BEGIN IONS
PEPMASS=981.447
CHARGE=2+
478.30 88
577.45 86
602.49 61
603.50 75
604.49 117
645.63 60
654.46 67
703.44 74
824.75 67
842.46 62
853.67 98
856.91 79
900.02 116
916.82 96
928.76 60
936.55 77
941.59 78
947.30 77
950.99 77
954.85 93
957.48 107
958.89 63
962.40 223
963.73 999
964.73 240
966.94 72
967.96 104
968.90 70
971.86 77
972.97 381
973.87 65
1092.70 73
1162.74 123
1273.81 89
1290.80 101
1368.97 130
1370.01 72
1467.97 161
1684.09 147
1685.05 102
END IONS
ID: QWLEDQGHDYIVTDDK
Confidence: 0.99
Could also be: none found
Chemical formula: C86H124N22O31 | Monoisotopic mass: 1960.8803 Da | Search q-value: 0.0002 | Precursor neutral mass: 1960.879 Da
Marked peaks: 478.30 -> y4+, 577.45 -> y5+, 853.67 -> y7+, 1162.74 -> y10+, 1290.80 -> y11+, 703.44 -> y12++, 824.75 -> y14++, 1273.81 -> y11-NH3+, 654.46 -> b5-H2O+, 1092.70 -> b9-NH3+, 1467.97 -> b12-NH3+

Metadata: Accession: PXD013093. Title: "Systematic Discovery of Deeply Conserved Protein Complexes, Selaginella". The sample was prepared from Selaginella moellendorffii. Recorded for this sample: run type: fraction series; material: green tissue; extract: native protein extract, size exclusion chromatography; fraction: SEC fraction 23. Digestion protease: trypsin. Measured on Orbitrap Fusion Lumos. Expect fragment mass errors of up to 0.5 m/z.